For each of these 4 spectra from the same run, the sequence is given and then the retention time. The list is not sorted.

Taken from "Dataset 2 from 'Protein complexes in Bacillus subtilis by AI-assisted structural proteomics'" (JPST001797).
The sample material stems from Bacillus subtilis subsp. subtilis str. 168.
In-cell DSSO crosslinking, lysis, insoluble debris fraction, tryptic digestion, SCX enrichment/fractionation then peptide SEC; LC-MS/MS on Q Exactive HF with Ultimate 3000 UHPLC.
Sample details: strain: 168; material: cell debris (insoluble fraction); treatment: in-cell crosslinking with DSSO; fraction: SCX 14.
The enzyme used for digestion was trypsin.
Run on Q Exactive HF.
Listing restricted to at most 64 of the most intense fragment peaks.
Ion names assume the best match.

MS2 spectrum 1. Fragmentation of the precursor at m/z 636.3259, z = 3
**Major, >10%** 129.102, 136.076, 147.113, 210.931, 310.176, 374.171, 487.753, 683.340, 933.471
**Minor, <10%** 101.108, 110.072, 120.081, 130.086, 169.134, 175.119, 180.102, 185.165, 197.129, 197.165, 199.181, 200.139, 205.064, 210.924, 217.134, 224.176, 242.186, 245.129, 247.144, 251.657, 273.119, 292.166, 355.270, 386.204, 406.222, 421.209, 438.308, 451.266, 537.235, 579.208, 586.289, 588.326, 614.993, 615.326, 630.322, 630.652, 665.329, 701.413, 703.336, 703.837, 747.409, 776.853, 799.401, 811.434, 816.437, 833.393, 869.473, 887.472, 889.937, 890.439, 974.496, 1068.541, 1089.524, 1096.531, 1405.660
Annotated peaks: a1 = 101.11; immonium F = 120.08; y1-H2O = 129.10; y1-NH3 = 130.09; immonium Y = 136.08; y1 = 147.11; b3-H2O++ = 169.13; int. M(+15.99)G = 205.06; int. PF-CO = 217.13; b2-H2O = 224.18; b2 = 242.19; int. PF = 245.13; b4++ = 251.66; y2-H2O = 292.17; y2 = 310.18; b3 = 355.27; int. PFE = 374.17; y6++ = 406.22; y3-H2O = 421.21; b4-CH4SO = 438.31; y7++ = 487.75; int. PFEY = 537.24; y4 = 586.29; parent-CH4SO+++ = 614.99; parent-CH4SO+++ isotope = 615.33; parent-H2O+++ = 630.32; parent-NH3+++ = 630.65; y5-H2O = 665.33; y5 = 683.34; y12++ = 703.34; y12++ isotope = 703.84; b7 = 747.41; y13++ = 776.85; b14++ = 799.40; y6 = 811.43; y14++ = 833.39; b9-CH4SO = 869.47; y15++ = 889.94; y15++ isotope = 890.44; b9 = 933.47; y7 = 974.50; a10 = 1068.54; y8 = 1089.52; b10 = 1096.53; y12 = 1405.66
Shortlist:
1. KLIM(+15.99)GTSADYKPFEYK, confident
tR = 36.0 min

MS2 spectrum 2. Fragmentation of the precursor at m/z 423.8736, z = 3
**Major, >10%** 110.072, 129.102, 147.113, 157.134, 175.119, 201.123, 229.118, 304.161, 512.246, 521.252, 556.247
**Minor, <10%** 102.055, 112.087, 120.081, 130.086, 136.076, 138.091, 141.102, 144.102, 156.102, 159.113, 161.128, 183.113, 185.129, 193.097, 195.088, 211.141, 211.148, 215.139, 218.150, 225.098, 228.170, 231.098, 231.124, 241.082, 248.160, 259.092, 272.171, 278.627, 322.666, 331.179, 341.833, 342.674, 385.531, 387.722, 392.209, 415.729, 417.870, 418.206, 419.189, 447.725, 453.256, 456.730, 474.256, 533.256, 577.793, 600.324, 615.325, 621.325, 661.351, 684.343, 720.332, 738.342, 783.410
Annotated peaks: immonium E = 102.06; immonium H = 110.07; immonium R-NH3 = 112.09; y1 = 175.12; a2 = 201.12; int. VK = 228.17; b2 = 229.12; int. EE-CO = 231.10; int. EE-H2O = 241.08; int. EE = 259.09; y4++ = 278.63; y2 = 304.16; y5++ = 342.67; y9+++ = 385.53; y6++ = 392.21; parent-H2O+++ = 417.87; parent-H2O+++ isotope = 418.21; y3 = 419.19; y7-H2O++ = 447.73; y7++ = 456.73; y8-H2O++ = 512.25; y8++ = 521.25; y4 = 556.25; y9++ = 577.79; y5 = 684.34; y6 = 783.41
Shortlist:
1. DLEEVKHDER, confident
tR = 15.8 min

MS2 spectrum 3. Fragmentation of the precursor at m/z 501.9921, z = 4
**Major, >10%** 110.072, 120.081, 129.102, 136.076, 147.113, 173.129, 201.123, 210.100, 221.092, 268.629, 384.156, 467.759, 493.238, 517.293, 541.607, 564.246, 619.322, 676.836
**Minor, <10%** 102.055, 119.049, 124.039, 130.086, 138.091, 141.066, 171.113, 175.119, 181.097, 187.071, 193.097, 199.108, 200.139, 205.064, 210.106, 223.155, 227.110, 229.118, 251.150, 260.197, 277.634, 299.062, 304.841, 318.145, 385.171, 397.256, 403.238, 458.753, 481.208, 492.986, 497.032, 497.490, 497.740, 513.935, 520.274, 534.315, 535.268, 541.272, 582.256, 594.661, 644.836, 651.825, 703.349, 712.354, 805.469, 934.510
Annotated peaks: immonium E = 102.06; immonium H = 110.07; y1-H2O = 129.10; y1-NH3 = 130.09; immonium Y = 136.08; y1 = 147.11; int. PT-CO = 171.11; int. PT-H2O = 181.10; int. AD = 187.07; a2 = 193.10; int. PT = 199.11; int. VE-CO = 201.12; int. GM(+15.99) = 205.06; b2 = 221.09; int. LH-CO = 223.16; int. VE = 229.12; int. LH = 251.15; y2 = 260.20; int. GYP = 318.15; b3 = 384.16; int. PTAD = 385.17; y3 = 397.26; y7++ = 403.24; y8-H2O++ = 458.75; y8++ = 467.76; b4 = 481.21; parent-H2O++++ = 497.49; parent-NH3++++ = 497.74; y9++ = 517.29; y4 = 534.32; y15+++ = 541.27; y15+++ isotope = 541.61; b5-H2O = 564.25; b5 = 582.26; y11++ = 619.32; y12-CH4SO++ = 644.84; y12++ = 676.84; y13-H2O++ = 703.35; y13++ = 712.35; y7 = 805.47; y8 = 934.51
Shortlist:
1. YGYPTADGM(+15.99)VESALHHIK, confident
tR = 44.7 min

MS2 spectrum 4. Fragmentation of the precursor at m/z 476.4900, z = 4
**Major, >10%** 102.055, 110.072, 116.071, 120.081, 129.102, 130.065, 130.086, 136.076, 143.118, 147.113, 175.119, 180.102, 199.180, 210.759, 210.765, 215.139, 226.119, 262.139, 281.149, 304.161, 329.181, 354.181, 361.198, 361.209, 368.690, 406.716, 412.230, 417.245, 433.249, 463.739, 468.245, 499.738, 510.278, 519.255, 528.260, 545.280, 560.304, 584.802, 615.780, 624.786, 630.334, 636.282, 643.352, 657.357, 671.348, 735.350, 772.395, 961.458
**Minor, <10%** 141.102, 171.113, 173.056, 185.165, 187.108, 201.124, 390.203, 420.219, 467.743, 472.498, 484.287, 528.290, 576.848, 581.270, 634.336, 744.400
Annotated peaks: immonium E = 102.06; immonium H = 110.07; immonium F = 120.08; y1-H2O = 129.10; y1-NH3 = 130.09; y1 = 147.11; y2 = 262.14; y6-H2O++ = 329.18; y3 = 361.21; y10+++ = 390.20; y7++ = 406.72; y8++ = 463.74; y9-H2O++ = 519.26; y9++ = 528.26; y10++ = 584.80; y11++ = 634.34; b6 = 636.28; y6-H2O = 657.36; b7 = 735.35
Shortlist:
1. KMGFGDVLENHNSLVDK, confident
tR = 45.3 min